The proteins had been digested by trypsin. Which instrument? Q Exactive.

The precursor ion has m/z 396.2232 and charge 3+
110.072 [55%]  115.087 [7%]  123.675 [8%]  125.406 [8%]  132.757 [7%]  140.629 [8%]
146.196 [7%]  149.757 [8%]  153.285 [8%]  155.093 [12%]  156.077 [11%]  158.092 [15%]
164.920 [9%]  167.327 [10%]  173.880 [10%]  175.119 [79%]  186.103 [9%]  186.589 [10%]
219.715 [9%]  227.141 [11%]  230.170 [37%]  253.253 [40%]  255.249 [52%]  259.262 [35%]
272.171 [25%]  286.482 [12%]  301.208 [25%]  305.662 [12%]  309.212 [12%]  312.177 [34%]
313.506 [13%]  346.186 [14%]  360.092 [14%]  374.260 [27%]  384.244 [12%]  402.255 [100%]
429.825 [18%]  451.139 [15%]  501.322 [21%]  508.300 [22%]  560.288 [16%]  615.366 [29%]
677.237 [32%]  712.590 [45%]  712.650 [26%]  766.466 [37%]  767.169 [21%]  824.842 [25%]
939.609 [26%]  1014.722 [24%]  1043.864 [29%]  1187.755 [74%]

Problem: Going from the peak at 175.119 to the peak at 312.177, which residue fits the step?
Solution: The spacing comes out at 137.058. That corresponds to histidine (H), residue mass 137.059.

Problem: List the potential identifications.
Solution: [+229.1629]-ATVNM[+15.9949]LHR
Estimated probability: 99%
Next best: -

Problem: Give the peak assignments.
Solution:
175.119 y1
312.177 y2
301.208 b1
402.255 b2
501.322 b3
615.366 b4
158.092 y1-NH3
508.300 y4-CH4SO
384.244 b2-H2O
374.260 a2
110.072 imm. H
230.170 intact tag

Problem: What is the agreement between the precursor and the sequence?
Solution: The computed m/z is 396.2236; the error is therefore -1.1 ppm.